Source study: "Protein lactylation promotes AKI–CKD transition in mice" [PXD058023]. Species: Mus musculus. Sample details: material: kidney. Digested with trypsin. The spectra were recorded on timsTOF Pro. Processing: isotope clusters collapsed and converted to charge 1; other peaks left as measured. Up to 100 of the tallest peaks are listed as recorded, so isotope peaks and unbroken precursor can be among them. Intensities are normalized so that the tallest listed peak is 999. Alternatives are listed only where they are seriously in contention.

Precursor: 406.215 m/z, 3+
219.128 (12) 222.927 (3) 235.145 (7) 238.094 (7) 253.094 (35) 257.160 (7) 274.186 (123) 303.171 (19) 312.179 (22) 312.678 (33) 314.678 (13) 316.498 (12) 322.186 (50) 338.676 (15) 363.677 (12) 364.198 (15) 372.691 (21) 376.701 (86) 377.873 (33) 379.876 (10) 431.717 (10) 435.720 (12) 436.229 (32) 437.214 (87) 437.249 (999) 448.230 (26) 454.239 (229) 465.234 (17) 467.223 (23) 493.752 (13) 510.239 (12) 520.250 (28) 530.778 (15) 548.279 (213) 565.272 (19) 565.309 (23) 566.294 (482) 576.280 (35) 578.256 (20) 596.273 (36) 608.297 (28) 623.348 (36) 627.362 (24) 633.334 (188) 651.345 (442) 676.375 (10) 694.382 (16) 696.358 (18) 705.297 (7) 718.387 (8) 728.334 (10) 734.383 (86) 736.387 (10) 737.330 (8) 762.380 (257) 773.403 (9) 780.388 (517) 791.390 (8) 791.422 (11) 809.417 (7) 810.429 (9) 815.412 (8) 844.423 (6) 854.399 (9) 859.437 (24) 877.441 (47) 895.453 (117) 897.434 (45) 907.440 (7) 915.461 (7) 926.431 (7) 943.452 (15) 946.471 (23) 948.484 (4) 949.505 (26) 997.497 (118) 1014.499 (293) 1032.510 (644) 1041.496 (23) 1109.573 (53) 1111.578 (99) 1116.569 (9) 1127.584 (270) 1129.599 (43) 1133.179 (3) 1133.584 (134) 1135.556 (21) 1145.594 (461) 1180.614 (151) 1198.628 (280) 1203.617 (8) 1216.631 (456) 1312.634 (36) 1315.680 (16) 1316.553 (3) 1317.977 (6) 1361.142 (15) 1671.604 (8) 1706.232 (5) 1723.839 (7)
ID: AIHDK(hib)EYVR (prob. 0.90)
Chemical formula: C54H85N15O17
Monoisotopic mass: 1215.6248 Da
Explained intensity: 72%
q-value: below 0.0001
From protein: Alpha-aminoadipic semialdehyde synthase, mitochondrial (Aass, Q99K67)
Neutral mass: 1215.623 Da
Order not fixed by the main ion series: V8-R9
Marked peaks:
  219.13 y3++
  253.09 internal HD
  257.16 y2-NH3
  274.19 y2
  322.19 b3
  437.21 b4
  437.25 y3
  448.23 y6++
  467.22 internal HDK(hib)
  548.28 y4-H2O
  566.29 y4
  623.35 a5
  633.33 b5-H2O
  651.35 b5
  762.38 b6-H2O
  780.39 b6
  877.44 y6-H2O
  895.45 y6
  915.46 a7
  926.43 b7-NH3
  943.45 b7
  1014.50 y7-H2O
  1032.51 y7
  1127.58 y8-H2O
  1145.59 y8
  1216.63 precursor